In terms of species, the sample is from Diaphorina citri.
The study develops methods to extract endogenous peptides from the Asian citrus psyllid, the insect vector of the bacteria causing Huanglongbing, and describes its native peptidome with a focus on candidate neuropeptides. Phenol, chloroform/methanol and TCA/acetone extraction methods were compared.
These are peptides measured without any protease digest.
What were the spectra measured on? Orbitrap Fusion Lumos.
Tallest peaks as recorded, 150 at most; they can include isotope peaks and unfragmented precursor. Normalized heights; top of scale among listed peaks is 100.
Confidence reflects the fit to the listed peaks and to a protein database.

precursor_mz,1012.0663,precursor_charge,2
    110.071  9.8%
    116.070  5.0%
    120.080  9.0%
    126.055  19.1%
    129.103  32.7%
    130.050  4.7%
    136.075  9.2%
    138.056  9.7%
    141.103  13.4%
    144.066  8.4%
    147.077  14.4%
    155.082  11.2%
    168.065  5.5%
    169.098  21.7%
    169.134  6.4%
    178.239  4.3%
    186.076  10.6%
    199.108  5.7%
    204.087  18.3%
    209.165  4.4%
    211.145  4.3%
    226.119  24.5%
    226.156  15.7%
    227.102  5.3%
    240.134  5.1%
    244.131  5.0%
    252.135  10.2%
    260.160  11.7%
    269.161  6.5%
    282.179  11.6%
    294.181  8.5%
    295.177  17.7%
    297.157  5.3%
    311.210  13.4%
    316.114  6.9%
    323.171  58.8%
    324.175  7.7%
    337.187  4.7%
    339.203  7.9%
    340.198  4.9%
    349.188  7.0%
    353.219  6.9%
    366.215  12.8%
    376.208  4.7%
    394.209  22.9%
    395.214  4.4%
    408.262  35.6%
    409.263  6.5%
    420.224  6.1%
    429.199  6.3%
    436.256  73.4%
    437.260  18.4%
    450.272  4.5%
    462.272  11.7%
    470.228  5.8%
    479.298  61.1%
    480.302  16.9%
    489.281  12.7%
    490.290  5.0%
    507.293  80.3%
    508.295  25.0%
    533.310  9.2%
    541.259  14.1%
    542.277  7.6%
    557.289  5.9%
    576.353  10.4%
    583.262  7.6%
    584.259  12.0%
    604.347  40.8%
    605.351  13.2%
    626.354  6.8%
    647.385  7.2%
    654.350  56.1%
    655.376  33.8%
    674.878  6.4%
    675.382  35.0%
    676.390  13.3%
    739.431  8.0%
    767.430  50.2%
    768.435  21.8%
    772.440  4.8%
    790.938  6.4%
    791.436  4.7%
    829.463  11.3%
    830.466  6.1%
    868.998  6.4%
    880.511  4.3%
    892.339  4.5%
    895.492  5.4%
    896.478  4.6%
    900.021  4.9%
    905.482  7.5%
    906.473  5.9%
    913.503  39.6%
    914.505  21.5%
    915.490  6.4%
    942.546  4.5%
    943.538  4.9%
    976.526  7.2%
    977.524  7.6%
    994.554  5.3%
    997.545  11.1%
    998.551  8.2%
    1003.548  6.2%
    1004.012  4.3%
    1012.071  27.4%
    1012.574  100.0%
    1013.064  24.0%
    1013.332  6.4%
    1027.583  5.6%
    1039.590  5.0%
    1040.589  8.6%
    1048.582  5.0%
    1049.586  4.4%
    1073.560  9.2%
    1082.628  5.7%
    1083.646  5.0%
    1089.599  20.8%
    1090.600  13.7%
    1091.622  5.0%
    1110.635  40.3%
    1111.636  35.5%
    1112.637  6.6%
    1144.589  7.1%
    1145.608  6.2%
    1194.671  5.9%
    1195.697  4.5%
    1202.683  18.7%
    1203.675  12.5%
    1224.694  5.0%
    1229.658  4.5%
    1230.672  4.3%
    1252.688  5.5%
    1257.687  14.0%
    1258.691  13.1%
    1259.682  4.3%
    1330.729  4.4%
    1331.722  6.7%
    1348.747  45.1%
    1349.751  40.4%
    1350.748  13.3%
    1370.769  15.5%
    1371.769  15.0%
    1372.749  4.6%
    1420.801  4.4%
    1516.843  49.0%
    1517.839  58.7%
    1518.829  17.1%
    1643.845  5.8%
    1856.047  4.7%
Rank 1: APGPALPAPGPALPKEDALLQ - 99%
Elemental formula: C93H151N23O27
Matched intensity: 58%
Precursor neutral mass: 2022.118 Da
Labelled peaks:
130.050,y1-NH3
141.103,a2
147.077,y1
169.098,b2
226.119,b3
252.135,int. PGP
260.160,y2
282.179,int. PAL
295.177,a4
316.114,int. EDA
323.171,b4
324.175,b4 13C
339.203,int. GPAL
353.219,int. ALPA
366.215,a5
394.209,b5
395.214,b5 13C
420.224,int. PAPGP
429.199,int. EDAL
436.256,int. PGPAL
437.260,int. PGPAL 13C
450.272,int. PALPA
470.228,int. PKED
479.298,a6
480.302,a6 13C
489.281,b6-H2O
507.293,b6
508.295,b6 13C
533.310,int. PGPALP
541.259,int. PKEDA
542.277,y5-NH3
576.353,a7
604.347,b7
605.351,b7 13C
626.354,y12²⁺
647.385,a8
654.350,int. PKEDAL
674.878,y13²⁺
675.382,b8
676.390,b8 13C
772.440,b9
829.463,b10
830.466,b10 13C
895.492,y8-H2O
896.478,y8-NH3
913.503,y8
914.505,y8 13C
997.545,b12
998.551,b12 13C
1003.548,precursor-NH3²⁺
1012.071,precursor²⁺
1110.635,b13
1111.636,b13 13C
1112.637,b13 13C2
1194.671,y11
1330.729,y13-H2O
1331.722,y13-NH3
1348.747,y13
1349.751,y13 13C
1350.748,y13 13C2
1516.843,y15
1517.839,y15 13C
1518.829,y15 13C2